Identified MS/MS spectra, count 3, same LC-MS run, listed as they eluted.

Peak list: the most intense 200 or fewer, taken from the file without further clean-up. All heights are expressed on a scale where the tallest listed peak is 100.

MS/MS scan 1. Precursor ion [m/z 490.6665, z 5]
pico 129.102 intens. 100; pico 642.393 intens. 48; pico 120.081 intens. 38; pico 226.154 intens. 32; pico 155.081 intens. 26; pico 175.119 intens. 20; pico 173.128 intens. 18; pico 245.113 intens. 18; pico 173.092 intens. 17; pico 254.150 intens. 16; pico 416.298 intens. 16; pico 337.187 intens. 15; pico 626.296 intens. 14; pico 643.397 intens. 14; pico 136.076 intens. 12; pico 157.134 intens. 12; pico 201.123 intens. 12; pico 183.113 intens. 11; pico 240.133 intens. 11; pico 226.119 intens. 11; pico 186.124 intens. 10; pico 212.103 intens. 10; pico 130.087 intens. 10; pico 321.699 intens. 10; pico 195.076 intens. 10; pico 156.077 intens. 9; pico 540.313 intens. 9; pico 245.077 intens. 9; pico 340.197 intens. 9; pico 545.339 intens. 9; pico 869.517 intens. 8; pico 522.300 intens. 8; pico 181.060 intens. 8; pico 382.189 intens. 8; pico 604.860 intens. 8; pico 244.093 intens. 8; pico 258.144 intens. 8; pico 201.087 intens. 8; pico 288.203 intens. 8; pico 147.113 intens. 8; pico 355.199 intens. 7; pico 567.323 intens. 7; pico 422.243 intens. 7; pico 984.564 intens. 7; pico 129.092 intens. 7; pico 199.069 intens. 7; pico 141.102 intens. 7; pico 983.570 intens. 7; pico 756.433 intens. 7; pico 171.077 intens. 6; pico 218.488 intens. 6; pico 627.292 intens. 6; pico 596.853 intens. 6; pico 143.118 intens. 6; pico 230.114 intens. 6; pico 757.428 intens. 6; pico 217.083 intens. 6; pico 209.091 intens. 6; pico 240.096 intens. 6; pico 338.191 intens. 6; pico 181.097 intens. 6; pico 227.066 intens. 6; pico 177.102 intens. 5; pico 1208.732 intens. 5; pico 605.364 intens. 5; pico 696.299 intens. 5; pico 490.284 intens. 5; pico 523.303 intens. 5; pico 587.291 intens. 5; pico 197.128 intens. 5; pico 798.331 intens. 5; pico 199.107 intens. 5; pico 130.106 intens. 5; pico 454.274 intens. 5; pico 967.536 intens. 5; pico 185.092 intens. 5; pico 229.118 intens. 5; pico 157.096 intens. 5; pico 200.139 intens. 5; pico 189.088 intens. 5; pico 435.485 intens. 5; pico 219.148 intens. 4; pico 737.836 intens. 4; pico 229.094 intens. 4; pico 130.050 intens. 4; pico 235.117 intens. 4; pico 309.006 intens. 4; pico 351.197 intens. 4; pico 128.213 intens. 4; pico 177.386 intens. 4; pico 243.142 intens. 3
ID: GKPGVTVTQDEEPKNLNPEKLR, 99%
Assigned peaks: 175.119 y1, 288.203 y2, 416.298 y3, 545.339 y4, 642.393 y5, 321.699 y5(2+), 756.433 y6, 869.517 y7, 983.570 y8, 604.860 y10(2+), 186.124 b2, 340.197 b4, 540.313 b6, 200.139 y3-17(2+), 422.243 b5-17, 522.300 b6-18, 240.133 int GVT-18, 254.150 int PGV, 258.144 int GVT, 337.187 int EPK-18, 355.199 int EPK, 567.323 int PKNLN, 338.191 int EPK-18 M+1, 523.303 b6-18 M+1, 605.364 y10(2+) M+1, 643.397 y5 M+1

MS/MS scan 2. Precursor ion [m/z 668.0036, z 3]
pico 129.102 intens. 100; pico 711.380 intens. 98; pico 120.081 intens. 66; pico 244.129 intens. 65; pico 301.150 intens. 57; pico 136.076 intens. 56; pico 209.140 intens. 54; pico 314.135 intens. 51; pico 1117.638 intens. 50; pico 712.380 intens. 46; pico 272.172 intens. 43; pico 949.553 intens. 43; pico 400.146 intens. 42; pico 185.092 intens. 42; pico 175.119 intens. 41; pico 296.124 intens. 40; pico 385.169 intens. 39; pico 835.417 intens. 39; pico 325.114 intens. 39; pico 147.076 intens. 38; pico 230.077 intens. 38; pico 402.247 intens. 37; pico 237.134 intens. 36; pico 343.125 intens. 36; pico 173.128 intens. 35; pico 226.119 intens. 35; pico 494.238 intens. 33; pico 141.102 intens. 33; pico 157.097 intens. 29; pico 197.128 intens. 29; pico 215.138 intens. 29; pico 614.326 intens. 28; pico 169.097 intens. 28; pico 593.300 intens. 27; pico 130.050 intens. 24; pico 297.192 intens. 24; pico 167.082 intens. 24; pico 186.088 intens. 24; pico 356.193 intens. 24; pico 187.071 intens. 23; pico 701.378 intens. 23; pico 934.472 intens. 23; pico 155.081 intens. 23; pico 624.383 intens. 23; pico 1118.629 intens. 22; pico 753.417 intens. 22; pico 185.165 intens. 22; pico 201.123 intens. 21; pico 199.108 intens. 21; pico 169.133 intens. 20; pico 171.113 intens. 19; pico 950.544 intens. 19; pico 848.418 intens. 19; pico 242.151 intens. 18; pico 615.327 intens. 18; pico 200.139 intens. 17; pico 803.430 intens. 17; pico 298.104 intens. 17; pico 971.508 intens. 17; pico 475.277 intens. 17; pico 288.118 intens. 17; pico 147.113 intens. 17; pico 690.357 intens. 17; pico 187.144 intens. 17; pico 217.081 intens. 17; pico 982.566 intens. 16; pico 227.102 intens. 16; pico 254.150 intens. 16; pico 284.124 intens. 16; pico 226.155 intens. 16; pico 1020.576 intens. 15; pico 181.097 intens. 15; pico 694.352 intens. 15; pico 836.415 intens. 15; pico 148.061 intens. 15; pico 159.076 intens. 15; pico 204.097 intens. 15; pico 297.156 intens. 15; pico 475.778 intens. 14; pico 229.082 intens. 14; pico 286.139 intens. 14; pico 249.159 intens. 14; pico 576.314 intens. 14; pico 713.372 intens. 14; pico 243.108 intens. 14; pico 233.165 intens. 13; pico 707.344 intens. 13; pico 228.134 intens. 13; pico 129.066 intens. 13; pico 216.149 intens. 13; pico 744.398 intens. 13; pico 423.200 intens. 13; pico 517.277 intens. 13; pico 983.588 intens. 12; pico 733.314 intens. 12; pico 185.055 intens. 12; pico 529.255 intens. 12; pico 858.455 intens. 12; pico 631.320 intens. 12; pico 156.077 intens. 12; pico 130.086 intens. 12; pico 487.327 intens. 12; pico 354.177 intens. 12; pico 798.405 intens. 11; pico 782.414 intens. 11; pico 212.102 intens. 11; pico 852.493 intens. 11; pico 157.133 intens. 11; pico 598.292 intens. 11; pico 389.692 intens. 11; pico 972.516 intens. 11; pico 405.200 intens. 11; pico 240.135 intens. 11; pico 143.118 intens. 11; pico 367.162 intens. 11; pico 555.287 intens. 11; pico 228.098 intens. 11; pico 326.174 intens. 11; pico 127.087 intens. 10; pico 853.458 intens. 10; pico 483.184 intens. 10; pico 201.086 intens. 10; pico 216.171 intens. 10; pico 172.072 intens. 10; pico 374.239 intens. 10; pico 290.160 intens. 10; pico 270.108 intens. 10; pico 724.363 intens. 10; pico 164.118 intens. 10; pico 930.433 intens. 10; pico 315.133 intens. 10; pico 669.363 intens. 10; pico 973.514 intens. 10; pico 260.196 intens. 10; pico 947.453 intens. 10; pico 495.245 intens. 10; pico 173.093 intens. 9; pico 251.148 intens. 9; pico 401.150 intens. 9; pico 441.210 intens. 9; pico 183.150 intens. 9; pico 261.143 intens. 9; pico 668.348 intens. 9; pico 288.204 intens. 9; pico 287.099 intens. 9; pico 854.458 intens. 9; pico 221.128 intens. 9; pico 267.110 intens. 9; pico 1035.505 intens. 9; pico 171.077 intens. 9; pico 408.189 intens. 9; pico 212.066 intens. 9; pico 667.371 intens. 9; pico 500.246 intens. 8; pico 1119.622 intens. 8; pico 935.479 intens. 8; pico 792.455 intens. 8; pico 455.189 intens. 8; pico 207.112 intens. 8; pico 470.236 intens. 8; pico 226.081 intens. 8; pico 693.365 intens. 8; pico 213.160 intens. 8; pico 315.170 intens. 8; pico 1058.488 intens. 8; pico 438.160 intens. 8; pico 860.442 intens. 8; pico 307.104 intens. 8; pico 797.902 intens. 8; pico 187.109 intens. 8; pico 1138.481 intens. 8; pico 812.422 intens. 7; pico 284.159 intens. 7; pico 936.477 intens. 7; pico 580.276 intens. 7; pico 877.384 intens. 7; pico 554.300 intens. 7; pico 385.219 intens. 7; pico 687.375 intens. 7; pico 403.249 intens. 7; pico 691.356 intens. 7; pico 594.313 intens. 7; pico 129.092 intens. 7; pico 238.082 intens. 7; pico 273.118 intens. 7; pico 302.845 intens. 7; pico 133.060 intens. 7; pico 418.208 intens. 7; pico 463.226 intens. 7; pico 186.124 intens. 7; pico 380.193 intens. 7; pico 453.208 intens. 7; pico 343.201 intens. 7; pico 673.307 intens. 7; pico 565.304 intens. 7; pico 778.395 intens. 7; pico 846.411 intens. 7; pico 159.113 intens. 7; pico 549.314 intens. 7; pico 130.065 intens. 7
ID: (+42.01)-ADNGTPSEAPAPVEHLNIK, 90%
Assigned peaks: 147.113 y1, 260.196 y2, 374.239 y3, 487.327 y4, 624.383 y5, 753.417 y6, 852.493 y7, 949.553 y8, 475.277 y8(2+), 1020.576 y9, 1117.638 y10, 229.082 b2, 343.125 b3, 400.146 b4, 129.102 y1-18, 130.086 y1-17, 325.114 b3-18, 483.184 b5-18, 201.086 a2, 315.133 a3, 401.150 b4 M+1, 475.778 y8(2+) M+1

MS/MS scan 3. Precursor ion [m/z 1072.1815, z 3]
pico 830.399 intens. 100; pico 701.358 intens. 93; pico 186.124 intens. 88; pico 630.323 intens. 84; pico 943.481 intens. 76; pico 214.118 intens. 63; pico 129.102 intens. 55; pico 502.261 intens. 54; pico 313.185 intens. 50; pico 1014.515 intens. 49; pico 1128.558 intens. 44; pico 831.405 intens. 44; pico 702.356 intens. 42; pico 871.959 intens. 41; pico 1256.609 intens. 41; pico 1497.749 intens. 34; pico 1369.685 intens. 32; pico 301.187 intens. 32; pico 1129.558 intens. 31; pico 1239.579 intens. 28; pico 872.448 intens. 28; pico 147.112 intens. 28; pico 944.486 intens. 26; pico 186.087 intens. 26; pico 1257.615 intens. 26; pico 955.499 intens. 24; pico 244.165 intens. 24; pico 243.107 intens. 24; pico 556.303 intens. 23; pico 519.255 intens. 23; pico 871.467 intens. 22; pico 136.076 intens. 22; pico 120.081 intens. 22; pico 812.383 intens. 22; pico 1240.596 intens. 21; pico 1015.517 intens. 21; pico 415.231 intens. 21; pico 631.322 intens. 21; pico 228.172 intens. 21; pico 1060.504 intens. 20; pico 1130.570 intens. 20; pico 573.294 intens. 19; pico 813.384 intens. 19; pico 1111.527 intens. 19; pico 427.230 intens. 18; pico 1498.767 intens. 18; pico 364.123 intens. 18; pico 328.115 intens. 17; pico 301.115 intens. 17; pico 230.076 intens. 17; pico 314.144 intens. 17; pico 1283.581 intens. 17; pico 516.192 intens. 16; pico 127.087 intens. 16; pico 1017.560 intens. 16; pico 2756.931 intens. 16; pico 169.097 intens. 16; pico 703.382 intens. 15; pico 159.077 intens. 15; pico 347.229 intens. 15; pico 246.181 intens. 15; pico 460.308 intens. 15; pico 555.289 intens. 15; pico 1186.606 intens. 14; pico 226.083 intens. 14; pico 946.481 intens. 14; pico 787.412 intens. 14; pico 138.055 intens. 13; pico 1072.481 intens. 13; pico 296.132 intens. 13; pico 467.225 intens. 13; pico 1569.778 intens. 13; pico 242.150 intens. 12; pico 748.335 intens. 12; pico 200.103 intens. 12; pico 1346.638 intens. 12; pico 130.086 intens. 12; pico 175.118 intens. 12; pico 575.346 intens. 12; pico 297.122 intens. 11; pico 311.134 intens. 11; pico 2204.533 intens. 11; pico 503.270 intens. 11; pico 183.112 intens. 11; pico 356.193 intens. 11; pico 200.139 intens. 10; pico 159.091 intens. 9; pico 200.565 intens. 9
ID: NVVKDFGADNTGQNDAAGAIQNAIEAGASNGPK, 99%
Assigned peaks: 147.112 y1, 244.165 y2, 301.187 y3, 415.231 y4, 502.261 y5, 573.294 y6, 630.323 y7, 701.358 y8, 830.399 y9, 943.481 y10, 1014.515 y11, 1128.558 y12, 1256.609 y13, 1369.685 y14, 1497.749 y16, 214.118 b2, 313.185 b3, 556.303 b5, 703.382 b6, 946.481 b9, 1060.504 b10, 1346.638 b13, 129.102 y1-18, 130.086 y1-17, 555.289 y6-18, 812.383 y9-18, 1111.527 y12-17, 1239.579 y13-17, 186.124 a2, 159.077 int TG, 186.087 int GQ, 200.103 int AAG, 228.172 int VK, 230.076 int DN, 242.150 int IQ, 243.107 int QN, 301.115 int ADN, 314.144 int QNA, 356.193 int IQN, 427.230 int AIQN, 120.081 F immonium, 631.322 y7 M+1, 702.356 y8 M+1, 813.384 y9-18 M+1, 831.405 y9 M+1, 944.486 y10 M+1, 1015.517 y11 M+1, 1129.558 y12 M+1, 1130.570 y12 M+2, 1257.615 y13 M+1

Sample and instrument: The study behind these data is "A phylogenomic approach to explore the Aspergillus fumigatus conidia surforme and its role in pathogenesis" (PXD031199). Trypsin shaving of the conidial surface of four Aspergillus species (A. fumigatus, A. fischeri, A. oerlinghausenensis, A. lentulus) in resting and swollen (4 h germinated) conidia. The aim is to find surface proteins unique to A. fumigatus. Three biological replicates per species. Sample details: material: conidial surface peptides (trypsin shaving); medium: potato dextrose agar. The peptides come from proteins digested with trypsin. Spectra were acquired on Q Exactive HF.